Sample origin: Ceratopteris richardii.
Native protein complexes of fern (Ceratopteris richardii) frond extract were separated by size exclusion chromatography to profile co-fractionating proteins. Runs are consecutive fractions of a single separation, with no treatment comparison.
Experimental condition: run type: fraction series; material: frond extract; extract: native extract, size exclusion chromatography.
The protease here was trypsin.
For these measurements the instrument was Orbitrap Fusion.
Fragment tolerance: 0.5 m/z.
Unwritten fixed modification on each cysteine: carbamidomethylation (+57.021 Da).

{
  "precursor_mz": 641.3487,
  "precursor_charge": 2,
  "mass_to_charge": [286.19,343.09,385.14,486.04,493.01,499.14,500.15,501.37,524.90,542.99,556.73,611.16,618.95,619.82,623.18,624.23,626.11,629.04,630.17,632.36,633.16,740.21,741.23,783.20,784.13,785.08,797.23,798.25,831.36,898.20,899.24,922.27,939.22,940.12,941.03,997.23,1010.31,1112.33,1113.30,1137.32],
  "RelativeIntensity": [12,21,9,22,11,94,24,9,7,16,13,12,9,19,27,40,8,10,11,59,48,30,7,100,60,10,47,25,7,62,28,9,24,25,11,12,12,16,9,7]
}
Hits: {"LRNDPLTEAPR": "90%"}
Modified residues: none
Chemical formula: C54H92N18O18
Matched intensity: 50%
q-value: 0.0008
Protein: NADH:flavin oxidoreductase/NADH oxidase N-terminal domain-containing protein (KP509_34G043100, A0A8T2QKV0)
Location: 29-39
Order not shown by the fragments: L1-N3, P5-E8, P10-R11
Ions assigned: 343.09 = y(3), 499.14 = b(4), 500.15 = b(4) iso1, 632.36 = precursor-H2O^2, 783.20 = y(7), 784.13 = y(7) iso1, 898.20 = y(8), 899.24 = y(8) iso1, 922.27 = b(8)-NH3, 939.22 = b(8), 1010.31 = b(9)